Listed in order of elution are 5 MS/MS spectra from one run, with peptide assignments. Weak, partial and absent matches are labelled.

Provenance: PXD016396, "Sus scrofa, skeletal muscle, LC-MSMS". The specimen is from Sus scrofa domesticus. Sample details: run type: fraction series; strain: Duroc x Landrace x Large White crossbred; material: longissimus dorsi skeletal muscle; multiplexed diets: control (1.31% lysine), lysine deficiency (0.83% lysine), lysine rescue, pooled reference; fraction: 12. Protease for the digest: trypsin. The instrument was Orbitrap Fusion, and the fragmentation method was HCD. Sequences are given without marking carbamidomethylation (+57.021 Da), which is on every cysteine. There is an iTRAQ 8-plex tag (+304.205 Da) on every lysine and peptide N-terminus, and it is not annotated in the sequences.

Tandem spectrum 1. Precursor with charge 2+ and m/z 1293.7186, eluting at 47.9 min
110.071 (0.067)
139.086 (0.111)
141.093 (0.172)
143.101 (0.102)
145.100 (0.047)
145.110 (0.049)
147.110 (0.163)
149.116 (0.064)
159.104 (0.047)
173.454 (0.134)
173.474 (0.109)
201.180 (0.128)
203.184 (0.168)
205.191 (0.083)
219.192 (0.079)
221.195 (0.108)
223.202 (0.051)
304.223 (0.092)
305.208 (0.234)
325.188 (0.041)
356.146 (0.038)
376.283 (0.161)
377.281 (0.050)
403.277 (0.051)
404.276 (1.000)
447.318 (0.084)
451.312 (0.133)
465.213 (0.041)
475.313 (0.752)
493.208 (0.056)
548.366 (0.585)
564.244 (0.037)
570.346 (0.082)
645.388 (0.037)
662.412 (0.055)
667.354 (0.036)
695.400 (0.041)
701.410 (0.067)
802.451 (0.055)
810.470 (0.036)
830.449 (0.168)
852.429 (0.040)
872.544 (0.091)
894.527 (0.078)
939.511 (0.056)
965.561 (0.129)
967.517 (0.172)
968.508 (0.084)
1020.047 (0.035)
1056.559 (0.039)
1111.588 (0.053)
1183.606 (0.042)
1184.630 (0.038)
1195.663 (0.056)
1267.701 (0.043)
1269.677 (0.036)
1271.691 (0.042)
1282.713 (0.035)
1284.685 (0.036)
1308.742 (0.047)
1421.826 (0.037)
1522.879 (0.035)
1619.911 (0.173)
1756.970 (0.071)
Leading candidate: VAPEEHPTLLTEAPLNPK with a sodium ion in place of a proton (+21.982 Da); the site is not settled (confidence 0.90)
Measured neutral mass: 2585.423 Da
Peaks accounted for: 451.31: y1+ | 548.37: y2+ | 662.41: y3+ | 872.54: y5+ | 1195.66: y8+ | 1308.74: y9+ | 1421.83: y10+ | 1522.88: y11+ | 1619.91: y12+ | 810.47: y12++ | 1756.97: y13+ | 1056.56: y16++ | 404.28: b1+ | 475.31: b2+ | 701.41: b4+ | 830.45: b5+ | 967.52: b6+ | 1020.05: b16++ | 645.39: y3-NH3+ | 376.28: a1+ | 447.32: a2+ | 939.51: a6+ | 1284.69: prec-H2O++ | 325.19: internal PLN | 110.07: immonium H

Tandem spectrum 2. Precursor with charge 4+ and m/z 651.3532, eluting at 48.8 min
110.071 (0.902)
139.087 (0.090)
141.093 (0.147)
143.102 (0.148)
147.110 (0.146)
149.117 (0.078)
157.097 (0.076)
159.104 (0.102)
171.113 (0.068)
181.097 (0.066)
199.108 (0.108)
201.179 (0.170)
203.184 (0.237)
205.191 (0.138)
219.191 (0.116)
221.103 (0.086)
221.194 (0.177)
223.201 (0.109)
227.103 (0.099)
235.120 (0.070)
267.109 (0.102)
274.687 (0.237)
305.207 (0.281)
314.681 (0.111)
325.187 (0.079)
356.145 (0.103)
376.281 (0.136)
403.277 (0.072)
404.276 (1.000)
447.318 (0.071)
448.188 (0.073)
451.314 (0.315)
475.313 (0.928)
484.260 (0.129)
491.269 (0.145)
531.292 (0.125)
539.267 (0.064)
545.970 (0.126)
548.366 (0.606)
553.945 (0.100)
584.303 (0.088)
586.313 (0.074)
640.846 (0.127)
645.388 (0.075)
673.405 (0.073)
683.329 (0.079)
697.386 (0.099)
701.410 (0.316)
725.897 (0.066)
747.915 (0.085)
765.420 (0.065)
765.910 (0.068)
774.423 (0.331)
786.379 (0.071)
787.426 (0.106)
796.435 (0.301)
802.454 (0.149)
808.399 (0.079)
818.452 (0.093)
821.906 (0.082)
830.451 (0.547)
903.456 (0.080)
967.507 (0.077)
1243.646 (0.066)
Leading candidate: VAPEEHPTLLTEAPLNPK with a calcium ion in place of two protons (+37.947 Da) (unlocalised) (confidence 0.40)
Measured neutral mass: 2601.384 Da
Peaks accounted for: 451.31: y1+ | 548.37: y2+ | 274.69: y2++ | 818.45: y12++ | 404.28: b1+ | 475.31: b2+ | 701.41: b4+ | 830.45: b5+ | 967.51: b6+ | 484.26: b6++ | 645.39: y3-NH3+ | 376.28: a1+ | 447.32: a2+ | 802.45: a5+ | 171.11: internal PT-CO | 181.10: internal PT-H2O | 199.11: internal PT | 227.10: internal PE | 267.11: internal EH | 325.19: internal PLN | 356.15: internal PEE | 110.07: immonium H

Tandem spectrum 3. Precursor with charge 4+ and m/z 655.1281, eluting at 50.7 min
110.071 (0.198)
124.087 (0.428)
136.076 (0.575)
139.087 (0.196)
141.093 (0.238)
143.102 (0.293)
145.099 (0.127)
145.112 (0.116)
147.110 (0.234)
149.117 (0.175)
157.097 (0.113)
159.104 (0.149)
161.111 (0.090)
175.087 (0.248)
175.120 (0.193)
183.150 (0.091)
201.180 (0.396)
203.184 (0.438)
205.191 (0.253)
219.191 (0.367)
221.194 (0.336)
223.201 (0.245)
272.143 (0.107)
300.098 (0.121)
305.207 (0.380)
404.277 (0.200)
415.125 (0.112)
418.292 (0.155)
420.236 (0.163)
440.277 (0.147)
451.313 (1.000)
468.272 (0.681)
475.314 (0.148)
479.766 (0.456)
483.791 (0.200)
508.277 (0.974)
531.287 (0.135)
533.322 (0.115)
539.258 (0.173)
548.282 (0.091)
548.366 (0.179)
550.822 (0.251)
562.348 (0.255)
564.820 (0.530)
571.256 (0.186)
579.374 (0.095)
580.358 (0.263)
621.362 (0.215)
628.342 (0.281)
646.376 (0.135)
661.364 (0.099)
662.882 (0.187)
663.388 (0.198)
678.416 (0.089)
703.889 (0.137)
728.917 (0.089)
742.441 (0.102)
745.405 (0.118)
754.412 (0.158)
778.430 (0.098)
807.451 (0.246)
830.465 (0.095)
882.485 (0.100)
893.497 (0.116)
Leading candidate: N[Deamidated]KDPLNDTVVGLYQK (confidence 0.75) / NKDPLN[Deamidated]DTVVGLYQK (confidence 0.20)
The peaks do not settle the modification site.
Measured neutral mass: 2616.483 Da
Peaks accounted for (top candidate): 451.31: y1+ | 579.37: y2+ | 742.44: y3+ | 420.24: b1+ | 646.38: b6++ | 703.89: b7++ | 754.41: b8++ | 562.35: y2-NH3+ | 745.41: b8-H2O++ | 136.08: immonium Y

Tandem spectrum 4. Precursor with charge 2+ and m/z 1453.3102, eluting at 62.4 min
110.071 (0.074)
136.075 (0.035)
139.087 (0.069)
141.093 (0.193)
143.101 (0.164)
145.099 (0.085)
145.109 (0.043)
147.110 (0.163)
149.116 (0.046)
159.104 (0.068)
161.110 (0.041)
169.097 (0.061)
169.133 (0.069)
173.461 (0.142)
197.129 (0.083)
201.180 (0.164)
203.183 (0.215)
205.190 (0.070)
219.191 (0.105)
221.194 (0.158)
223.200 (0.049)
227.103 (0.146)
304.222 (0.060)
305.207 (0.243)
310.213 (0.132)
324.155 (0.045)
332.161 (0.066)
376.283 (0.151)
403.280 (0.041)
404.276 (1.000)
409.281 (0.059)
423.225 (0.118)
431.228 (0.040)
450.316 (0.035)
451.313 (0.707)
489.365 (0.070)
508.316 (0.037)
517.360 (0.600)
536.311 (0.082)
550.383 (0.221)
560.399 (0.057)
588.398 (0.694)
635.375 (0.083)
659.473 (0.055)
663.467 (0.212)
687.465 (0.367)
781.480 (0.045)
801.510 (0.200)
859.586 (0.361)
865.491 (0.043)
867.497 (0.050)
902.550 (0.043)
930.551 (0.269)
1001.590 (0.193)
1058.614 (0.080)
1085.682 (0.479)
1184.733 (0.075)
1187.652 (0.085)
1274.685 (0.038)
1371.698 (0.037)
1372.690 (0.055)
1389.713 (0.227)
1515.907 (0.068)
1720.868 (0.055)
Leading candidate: VLAVNEAGESDPAYVPEPVLVK at M+1 (confidence 0.99)
Theoretical neutral mass: 2903.6105 Da
Measured neutral mass: 2904.606 Da (M+1 peak)
Peaks accounted for: 451.31: y1+ | 550.38: y2+ | 663.47: y3+ | 859.59: y5+ | 1085.68: y7+ | 1184.73: y8+ | 1515.91: y11+ | 404.28: b1+ | 517.36: b2+ | 588.40: b3+ | 687.47: b4+ | 801.51: b5+ | 930.55: b6+ | 1001.59: b7+ | 1058.61: b8+ | 1187.65: b9+ | 1274.69: b10+ | 1389.71: b11+ | 1720.87: b14+ | 1371.70: b11-H2O+ | 1372.69: b11-NH3+ | 376.28: a1+ | 489.37: a2+ | 560.40: a3+ | 659.47: a4+ | 169.10: internal PA | 169.13: internal VP-CO | 197.13: internal VP | 227.10: internal PE | 310.21: internal PVL | 324.16: internal PEP | 332.16: internal PAY | 409.28: internal PVLV | 431.23: internal PAYV | 635.38: internal PEPVLV | 136.08: immonium Y

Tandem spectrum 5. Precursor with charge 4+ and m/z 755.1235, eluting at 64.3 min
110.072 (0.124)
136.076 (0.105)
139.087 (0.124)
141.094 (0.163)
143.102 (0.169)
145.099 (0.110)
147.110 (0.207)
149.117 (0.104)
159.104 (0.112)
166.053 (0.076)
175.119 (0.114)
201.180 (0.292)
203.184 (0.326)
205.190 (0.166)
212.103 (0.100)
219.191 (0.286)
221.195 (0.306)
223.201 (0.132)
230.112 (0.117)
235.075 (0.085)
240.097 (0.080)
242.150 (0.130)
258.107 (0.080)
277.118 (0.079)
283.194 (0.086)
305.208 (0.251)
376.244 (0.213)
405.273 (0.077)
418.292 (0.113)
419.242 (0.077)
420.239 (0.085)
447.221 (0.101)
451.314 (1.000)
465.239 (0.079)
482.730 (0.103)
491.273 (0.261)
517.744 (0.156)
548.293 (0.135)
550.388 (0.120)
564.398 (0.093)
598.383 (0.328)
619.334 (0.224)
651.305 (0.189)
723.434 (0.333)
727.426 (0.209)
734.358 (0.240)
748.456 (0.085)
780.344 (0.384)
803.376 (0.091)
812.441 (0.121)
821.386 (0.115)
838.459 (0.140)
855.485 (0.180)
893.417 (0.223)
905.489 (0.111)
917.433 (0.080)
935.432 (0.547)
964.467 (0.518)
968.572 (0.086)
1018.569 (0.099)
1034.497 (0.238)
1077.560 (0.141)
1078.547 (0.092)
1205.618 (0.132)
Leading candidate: ADGAN[Deamidated]SNVFSM[Oxidation]FEQTQIQEFK at M+1 (confidence 0.90)
Theoretical neutral mass: 3015.4745 Da
Protein match: MYL2 (MYL2, Q8MHY0)
Measured neutral mass: 3016.465 Da (M+1 peak)
Peaks accounted for: 451.31: y1+ | 598.38: y2+ | 727.43: y3+ | 855.49: y4+ | 968.57: y5+ | 376.24: b1+ | 491.27: b2+ | 548.29: b3+ | 619.33: b4+ | 734.36: b5+ | 821.39: b6+ | 935.43: b7+ | 1034.50: b8+ | 838.46: y4-NH3+ | 419.24: y4-H2O++ | 803.38: b6-H2O+ | 917.43: b7-H2O+ | 305.21: cleaved tag